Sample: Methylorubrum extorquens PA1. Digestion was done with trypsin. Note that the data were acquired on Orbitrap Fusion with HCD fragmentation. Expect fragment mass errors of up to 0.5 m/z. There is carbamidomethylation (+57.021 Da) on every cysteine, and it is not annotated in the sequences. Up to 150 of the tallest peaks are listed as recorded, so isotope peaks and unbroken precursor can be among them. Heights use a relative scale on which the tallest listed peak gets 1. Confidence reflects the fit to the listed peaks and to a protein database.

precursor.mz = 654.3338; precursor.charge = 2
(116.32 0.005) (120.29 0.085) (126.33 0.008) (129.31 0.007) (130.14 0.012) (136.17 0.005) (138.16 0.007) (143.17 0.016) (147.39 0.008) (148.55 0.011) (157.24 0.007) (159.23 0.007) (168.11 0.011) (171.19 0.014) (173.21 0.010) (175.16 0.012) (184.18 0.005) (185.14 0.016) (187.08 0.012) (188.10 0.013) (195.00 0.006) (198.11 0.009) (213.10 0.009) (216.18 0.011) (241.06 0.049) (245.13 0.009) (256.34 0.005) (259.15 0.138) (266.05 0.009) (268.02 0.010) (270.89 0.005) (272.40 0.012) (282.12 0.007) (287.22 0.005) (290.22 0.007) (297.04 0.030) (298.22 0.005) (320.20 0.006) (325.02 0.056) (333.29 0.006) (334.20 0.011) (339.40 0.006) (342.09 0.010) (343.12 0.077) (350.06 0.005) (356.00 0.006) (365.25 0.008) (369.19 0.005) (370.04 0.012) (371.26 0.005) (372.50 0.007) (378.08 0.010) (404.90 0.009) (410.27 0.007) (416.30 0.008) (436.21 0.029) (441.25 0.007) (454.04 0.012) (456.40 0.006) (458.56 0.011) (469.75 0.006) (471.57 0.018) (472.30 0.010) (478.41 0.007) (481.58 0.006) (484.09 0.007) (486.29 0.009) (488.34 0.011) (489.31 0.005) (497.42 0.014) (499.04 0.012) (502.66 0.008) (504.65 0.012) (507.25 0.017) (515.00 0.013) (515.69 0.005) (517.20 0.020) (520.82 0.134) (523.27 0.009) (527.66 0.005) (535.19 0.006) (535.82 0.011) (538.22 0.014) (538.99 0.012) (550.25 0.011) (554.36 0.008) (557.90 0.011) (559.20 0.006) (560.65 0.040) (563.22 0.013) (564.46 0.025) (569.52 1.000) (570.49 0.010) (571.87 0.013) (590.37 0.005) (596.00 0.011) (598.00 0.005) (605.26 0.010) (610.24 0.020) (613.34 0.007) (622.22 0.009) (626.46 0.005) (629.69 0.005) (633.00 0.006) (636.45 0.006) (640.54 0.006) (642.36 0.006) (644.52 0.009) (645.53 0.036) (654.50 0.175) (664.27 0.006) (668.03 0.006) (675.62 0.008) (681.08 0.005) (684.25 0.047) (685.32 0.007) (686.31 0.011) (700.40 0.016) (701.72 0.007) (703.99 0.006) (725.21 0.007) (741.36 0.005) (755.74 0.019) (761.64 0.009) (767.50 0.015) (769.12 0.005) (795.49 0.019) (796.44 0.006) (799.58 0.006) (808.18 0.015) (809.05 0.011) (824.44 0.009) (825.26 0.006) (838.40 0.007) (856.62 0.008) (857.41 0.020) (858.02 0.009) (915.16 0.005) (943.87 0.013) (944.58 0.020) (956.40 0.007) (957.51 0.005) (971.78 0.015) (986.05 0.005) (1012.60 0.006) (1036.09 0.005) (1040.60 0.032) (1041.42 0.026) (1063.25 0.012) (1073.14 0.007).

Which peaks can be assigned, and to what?
343.12 y3 | 684.25 y6 | 1040.60 y10 | 520.82 y10^2 | 569.52 y11^2 | 325.02 y3-H2O | 645.53 p-H2O^2 | 685.32 y6 isotope | 1041.42 y10 isotope

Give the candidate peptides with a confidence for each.
VAPPSTAPEDAPR
Reliability: 0.99

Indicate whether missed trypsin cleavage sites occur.
Zero.